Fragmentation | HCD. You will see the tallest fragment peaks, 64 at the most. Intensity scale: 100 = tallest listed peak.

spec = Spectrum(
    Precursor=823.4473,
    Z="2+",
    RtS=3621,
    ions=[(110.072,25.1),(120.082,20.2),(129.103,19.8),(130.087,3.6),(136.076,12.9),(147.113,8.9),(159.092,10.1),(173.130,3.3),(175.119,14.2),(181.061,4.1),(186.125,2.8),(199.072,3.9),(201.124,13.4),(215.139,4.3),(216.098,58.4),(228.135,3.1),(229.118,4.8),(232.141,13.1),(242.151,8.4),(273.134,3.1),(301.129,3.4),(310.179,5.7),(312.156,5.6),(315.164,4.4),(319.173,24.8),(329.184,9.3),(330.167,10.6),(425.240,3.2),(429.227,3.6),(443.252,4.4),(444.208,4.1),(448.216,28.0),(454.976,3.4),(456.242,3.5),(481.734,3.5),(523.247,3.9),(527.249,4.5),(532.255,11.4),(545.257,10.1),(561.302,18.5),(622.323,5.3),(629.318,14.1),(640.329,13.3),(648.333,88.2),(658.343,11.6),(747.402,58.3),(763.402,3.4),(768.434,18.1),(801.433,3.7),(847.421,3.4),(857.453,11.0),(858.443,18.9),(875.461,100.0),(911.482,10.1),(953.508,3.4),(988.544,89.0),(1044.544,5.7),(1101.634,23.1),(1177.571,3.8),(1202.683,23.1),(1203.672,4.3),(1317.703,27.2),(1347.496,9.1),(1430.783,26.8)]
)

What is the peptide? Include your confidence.
SQLDTLIQVSIESGR
Posterior probability: 0.99

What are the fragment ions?
175.12 y1; 232.14 y2; 319.17 y3; 448.22 y4; 561.30 y5; 648.33 y6; 747.40 y7; 875.46 y8; 988.54 y9; 1101.63 y10; 1202.68 y11; 1317.70 y12; 1430.78 y13; 216.10 b2; 329.18 b3; 444.21 b4; 545.26 b5; 658.34 b6; 857.45 y8-H2O; 429.23 y8-H2O++; 199.07 b2-NH3; 312.16 b3-NH3; 527.25 b5-H2O; 640.33 b6-H2O; 173.13 internal SI-CO; 201.12 internal SI; 215.14 internal TL; 228.14 internal QV; 229.12 internal LD; 242.15 internal QL; 330.17 internal LDT; 443.25 internal LDTL

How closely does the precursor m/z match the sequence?
Calculated m/z 823.4414 implies an error of +7.2 ppm.

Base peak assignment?
The ion y8 gives the peak at m/z 875.461; it corresponds to the last 8 residues (QVSIESGR), charge 1+.